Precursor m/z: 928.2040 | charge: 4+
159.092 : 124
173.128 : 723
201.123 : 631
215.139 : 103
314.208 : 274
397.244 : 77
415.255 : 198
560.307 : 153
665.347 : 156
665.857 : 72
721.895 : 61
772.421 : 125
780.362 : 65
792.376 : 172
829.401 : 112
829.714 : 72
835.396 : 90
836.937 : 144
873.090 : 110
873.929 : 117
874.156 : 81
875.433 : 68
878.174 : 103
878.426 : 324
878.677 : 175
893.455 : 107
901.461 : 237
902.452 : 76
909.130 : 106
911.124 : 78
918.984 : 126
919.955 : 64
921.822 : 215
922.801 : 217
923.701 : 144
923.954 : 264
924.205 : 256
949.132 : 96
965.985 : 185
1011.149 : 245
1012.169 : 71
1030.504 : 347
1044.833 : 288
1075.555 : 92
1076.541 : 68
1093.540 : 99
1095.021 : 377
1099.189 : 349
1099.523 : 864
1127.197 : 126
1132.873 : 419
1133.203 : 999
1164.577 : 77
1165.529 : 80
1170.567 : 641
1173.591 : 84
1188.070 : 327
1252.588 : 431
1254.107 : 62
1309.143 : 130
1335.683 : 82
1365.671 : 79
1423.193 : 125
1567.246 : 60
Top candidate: SILTYTWDLIEWEEEEETLRPQFEAKYYK
Estimated confidence: 0.99
Mods: none | Monoisotopic mass: 3708.7876 Da | Error: -0.2 ppm | Explained intensity: 83% | Cleavages seen: 20 of 28
Assigned peaks: 1133.20 (y26^3+i), 1099.52 (y25^3+i), 173.13 (a2), 1170.57 (y27^3), 201.12 (b2), 1252.59 (y19^2), 1132.87 (y26^3), 1095.02 (y17^2), 1099.19 (y25^3), 1030.50 (y16^2), 1188.07 (y18^2), 878.43 (y27^4+i), 1044.83 (y24^3), 314.21 (b3), 923.95 (prec-17^4), 924.21 (prec-17^4+i), 1011.15 (y23^3), 901.46 (y14^2), 415.26 (b4), 965.99 (y15^2), 878.68 (y27^4+2i), 792.38 (y18^3), 665.35 (y10^2), 560.31 (b5-18), 923.70 (prec-18^4), 836.94 (y13^2), 1309.14 (y20^2), 1423.19 (y22^2), 772.42 (y12^2), 159.09 (imm W), 873.09 (y20^3), 215.14 (int. LT), 878.17 (y27^4), 949.13 (y22^3), 1075.56 (b9-18), 835.40 (y19^3), 1173.59 (y9), 1335.68 (b11), 1365.67 (y21^2), 397.24 (b4-18), 1076.54 (y8), 721.90 (y11^2)

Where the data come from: Recorded for this sample: run type: standard. These are HCD spectra. These are synthetic peptides, not a digest.